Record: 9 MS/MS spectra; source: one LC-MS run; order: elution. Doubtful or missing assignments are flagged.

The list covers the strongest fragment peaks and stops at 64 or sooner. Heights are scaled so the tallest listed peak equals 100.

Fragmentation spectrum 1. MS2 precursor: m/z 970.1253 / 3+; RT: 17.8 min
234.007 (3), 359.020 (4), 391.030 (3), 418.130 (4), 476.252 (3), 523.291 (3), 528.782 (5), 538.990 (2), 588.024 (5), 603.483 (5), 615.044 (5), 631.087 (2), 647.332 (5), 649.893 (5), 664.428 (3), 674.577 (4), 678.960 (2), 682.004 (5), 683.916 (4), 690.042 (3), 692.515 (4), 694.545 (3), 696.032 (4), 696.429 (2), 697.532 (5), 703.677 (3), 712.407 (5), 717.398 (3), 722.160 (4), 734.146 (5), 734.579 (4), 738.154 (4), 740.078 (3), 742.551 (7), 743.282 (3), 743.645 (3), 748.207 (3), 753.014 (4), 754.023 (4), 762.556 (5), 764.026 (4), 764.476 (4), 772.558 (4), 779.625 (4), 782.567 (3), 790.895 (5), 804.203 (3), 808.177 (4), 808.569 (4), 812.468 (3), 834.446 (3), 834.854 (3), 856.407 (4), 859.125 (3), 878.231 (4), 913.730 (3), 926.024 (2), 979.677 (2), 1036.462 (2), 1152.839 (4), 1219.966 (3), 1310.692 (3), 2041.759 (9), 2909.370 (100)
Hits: none found

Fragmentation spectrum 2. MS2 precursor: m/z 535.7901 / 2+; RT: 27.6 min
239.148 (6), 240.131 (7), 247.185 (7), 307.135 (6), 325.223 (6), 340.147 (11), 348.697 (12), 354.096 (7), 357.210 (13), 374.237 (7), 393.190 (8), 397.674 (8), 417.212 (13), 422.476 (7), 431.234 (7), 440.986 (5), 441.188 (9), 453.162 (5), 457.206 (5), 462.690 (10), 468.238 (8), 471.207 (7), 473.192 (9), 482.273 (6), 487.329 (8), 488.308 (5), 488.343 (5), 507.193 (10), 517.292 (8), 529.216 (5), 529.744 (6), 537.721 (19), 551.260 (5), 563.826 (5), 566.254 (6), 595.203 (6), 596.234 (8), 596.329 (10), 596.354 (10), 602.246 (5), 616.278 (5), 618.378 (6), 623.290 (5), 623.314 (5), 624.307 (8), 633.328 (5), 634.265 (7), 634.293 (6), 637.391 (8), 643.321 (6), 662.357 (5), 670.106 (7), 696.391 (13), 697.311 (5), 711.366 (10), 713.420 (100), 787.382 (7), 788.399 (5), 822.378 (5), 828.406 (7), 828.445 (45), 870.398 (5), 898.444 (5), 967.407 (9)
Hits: unidentified

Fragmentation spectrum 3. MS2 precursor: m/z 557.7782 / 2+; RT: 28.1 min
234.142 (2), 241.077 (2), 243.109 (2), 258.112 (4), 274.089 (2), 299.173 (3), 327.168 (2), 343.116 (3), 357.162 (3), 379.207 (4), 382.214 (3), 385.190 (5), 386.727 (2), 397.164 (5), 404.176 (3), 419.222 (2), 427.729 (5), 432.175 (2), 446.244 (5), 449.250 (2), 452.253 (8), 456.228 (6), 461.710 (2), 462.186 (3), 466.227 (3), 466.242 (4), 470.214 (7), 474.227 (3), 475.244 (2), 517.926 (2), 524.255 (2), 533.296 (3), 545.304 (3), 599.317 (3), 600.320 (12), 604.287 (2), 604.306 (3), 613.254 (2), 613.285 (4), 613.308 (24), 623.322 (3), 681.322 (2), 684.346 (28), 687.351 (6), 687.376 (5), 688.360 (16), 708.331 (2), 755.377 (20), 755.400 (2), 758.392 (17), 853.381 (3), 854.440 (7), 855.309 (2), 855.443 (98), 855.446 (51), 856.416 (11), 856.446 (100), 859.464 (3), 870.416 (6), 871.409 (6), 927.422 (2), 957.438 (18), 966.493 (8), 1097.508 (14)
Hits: unidentified

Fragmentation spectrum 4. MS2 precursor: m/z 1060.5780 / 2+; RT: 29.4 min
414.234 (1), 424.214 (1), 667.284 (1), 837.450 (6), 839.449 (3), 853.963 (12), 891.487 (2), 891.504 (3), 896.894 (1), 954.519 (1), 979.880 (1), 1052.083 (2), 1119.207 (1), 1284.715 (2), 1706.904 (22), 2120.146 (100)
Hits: no peptide assigned

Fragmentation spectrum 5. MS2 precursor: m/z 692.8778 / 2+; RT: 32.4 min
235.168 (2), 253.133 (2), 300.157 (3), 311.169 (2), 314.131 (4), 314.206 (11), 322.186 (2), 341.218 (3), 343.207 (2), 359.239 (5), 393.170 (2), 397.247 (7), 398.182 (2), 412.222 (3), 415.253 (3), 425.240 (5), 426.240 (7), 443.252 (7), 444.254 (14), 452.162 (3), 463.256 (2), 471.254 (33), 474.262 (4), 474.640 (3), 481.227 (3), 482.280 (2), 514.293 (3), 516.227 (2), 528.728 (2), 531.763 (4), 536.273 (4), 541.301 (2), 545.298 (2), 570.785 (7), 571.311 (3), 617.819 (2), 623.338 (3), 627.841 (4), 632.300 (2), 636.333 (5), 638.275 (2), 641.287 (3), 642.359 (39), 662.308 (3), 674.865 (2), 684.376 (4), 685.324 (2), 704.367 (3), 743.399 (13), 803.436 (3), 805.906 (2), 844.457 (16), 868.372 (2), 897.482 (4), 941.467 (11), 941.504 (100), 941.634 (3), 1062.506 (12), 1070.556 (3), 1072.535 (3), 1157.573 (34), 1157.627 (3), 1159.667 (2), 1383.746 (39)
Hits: not identified
Several fragments fit a peptide of similar m/z: LLSEPTTPADLAR (2+, m/z 692.38): b3 314.206, y3 359.239, b4 443.252, y6 642.359, y7 743.399, y8 844.457, y9 941.504, y11 1157.573

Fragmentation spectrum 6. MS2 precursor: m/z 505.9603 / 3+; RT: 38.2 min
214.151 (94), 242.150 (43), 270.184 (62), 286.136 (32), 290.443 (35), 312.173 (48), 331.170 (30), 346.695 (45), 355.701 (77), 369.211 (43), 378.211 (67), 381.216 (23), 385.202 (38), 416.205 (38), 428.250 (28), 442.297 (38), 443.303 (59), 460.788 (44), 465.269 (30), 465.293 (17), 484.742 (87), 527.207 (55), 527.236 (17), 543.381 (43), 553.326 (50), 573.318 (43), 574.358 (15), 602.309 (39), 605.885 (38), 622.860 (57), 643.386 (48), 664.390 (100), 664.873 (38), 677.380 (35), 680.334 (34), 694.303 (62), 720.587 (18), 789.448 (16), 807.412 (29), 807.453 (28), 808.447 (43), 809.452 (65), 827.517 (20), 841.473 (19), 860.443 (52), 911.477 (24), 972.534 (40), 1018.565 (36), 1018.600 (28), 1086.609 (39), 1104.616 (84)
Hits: no peptide assigned

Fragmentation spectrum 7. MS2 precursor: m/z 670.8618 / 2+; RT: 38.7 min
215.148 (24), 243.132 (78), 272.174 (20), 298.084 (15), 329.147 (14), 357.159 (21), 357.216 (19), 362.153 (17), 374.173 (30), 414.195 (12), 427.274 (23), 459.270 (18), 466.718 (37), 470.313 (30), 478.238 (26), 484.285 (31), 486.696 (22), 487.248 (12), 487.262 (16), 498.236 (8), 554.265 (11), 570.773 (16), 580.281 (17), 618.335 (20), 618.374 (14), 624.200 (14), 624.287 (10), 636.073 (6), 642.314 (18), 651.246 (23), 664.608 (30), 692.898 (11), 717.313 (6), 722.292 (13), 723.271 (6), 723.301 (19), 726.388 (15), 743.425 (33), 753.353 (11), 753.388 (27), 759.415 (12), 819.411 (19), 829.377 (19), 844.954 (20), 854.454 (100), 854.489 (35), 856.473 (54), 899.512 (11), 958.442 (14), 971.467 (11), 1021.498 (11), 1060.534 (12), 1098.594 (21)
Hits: {"LEMIPDTAPVVR": 0.45, "something unlisted": 0.55}
Assigned peaks: b2 243.132, b3 374.173, a4 459.270, y4 470.313, y9(2+) 484.285, b4 487.262, y8 854.489, y10 1098.594

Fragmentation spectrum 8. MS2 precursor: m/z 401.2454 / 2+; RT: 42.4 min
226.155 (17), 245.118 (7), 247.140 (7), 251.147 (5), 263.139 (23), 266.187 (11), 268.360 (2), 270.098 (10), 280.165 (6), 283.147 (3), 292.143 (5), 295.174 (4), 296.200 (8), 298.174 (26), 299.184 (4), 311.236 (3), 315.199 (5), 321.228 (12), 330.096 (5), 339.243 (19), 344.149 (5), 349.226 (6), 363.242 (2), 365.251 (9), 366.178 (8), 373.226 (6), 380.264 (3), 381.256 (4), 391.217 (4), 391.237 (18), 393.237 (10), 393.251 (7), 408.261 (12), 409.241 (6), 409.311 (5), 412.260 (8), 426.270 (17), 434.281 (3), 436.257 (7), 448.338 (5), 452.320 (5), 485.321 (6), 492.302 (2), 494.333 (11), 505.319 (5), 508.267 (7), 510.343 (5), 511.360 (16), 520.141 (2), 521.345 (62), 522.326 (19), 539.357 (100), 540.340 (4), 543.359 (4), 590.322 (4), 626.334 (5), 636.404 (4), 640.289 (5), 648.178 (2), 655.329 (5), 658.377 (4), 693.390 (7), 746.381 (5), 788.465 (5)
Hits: no reliable match

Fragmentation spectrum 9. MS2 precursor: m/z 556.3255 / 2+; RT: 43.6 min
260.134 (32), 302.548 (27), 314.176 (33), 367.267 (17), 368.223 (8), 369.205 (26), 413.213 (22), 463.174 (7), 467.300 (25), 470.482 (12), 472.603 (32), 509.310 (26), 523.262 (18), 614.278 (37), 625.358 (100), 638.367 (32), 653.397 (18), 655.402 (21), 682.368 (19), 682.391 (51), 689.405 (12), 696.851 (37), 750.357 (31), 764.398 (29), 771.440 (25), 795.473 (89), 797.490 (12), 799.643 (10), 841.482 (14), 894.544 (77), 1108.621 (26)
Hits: {"AFLHRGIAAR": 0.35, "something unlisted": 0.65}
Assigned peaks: b5 625.358, b6 682.368, b7 795.473

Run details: The biological material was derived from Caulobacter vibrioides NA1000. Sample details: strain: NA1000; medium: PYE. Digestion of the proteins employed trypsin. Recorded on timsTOF Pro.